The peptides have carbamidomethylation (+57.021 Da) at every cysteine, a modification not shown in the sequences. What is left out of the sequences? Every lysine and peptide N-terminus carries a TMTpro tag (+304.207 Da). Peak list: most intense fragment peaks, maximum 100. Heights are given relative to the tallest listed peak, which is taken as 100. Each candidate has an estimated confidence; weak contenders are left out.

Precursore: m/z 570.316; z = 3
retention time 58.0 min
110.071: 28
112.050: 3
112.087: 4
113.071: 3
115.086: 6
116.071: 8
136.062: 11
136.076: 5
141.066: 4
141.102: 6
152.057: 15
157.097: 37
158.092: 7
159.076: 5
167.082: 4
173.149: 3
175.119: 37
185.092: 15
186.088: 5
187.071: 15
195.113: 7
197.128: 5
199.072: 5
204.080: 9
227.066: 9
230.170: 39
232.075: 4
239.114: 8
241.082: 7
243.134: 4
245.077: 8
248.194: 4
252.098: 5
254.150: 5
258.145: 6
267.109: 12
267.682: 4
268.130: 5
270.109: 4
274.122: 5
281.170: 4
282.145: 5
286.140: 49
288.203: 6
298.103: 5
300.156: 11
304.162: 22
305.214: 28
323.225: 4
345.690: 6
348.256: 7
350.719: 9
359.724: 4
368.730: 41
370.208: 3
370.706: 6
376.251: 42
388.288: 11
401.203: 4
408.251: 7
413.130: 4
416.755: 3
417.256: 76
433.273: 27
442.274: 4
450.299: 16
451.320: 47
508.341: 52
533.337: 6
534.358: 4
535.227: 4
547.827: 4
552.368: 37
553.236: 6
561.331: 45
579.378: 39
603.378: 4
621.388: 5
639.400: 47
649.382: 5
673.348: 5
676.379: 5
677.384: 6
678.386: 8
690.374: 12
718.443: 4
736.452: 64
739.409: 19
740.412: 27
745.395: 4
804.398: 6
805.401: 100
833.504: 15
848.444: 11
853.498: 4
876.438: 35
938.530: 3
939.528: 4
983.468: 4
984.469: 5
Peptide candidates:
1. AGQEDAPPSTK (confident, 99%)
PTMs: only the fixed ones | Monoisotopic mass: 1707.9289 Da | Backbone bonds with an ion: 10 of 10 | From protein: Testis-specific Y-encoded-like protein 4 (TSPYL4, Q9UJ04) | Location: 88-98 | Stretches of unproven order: none
Peak identities: 157.097 [internal-PS-CO]; 158.092 [internal-GQ-CO]; 159.076 [internal-DA-CO]; 167.082 [internal-PS-H2O]; 185.092 [internal-PS]; 186.088 [internal-GQ]; 187.071 [internal-DA]; 195.113 [internal-PP]; 227.066 [internal-ED-H2O]; 245.077 [internal-ED]; 267.682 [y2-H2O++]; 268.130 [internal-PST-H2O]; 282.145 [internal-PPS]; 286.140 [internal-PST]; 305.214 [whole tag]; 348.256 [a1+]; 359.724 [y4-H2O++]; 368.730 [y4++]; 376.251 [b1+]; 408.251 [y5-H2O++]; 417.256 [y5++]; 433.273 [b2+]; 451.320 [y1+]; 533.337 [a3+]; 534.358 [y2-H2O+]; 552.368 [y2+]; 561.331 [b3+]; 621.388 [y3-H2O+]; 639.400 [y3+]; 673.348 [b4-NH3+]; 690.374 [b4+]; 718.443 [y4-H2O+]; 736.452 [y4+]; 805.401 [b5+]; 833.504 [y5+]; 848.444 [a6+]; 876.438 [b6+]

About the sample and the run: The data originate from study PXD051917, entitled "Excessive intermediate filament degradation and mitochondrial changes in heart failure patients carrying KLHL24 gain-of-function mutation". Taxonomy: Homo sapiens. Peptides were produced with trypsin as the protease. Mass spectrometer: Orbitrap Exploris 480. Fragmentation method: HCD.